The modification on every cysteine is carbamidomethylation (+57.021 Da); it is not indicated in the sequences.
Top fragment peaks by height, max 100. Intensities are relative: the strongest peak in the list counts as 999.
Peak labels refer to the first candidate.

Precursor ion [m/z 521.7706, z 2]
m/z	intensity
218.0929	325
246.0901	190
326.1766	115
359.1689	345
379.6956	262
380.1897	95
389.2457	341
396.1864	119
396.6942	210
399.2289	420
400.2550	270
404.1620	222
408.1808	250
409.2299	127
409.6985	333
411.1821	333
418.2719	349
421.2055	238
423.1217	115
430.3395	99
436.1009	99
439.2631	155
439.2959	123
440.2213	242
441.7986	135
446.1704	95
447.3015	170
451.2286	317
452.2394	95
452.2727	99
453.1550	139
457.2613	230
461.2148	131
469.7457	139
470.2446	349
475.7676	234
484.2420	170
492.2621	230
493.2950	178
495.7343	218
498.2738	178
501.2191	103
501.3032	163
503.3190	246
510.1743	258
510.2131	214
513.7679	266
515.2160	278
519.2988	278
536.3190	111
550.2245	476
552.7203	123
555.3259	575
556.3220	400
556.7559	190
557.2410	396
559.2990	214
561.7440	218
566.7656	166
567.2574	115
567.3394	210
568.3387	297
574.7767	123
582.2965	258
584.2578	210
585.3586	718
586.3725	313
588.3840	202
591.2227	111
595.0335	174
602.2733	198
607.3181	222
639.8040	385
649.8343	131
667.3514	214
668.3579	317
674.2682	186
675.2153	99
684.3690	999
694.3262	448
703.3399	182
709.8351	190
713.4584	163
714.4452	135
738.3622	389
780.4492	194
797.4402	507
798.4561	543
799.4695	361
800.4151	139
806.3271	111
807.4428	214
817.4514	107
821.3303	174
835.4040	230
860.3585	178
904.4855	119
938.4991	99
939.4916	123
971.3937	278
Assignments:
* 418.2719 = y4
* 555.3259 = y5
* 684.3690 = y6
* 797.4402 = y7
* 399.2289 = y7^2
* 246.0901 = b2
* 359.1689 = b3
* 738.3622 = b6
* 400.2550 = y4-H2O
* 667.3514 = y6-NH3
* 396.6942 = b7-NH3^2
* 218.0929 = a2
* 380.1897 = int. LEH
* 451.2286 = int. EHLA
ID: NMLEHLASK (98%)
Modified residues: none; Formula: C44H75N13O14S; Calculated monoisotopic mass: 1041.5277 Da; Error: -1.0 ppm; Bonds covered: 5 of 8; Precursor neutral mass: 1041.527 Da; Residues whose order the peaks leave open: N1-M2, A7-K9

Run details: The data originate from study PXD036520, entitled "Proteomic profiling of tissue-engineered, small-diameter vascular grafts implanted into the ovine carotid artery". The sample under study is from Ovis aries. The peptides come from proteins digested with trypsin. Acquisition instrument: timsTOF Pro.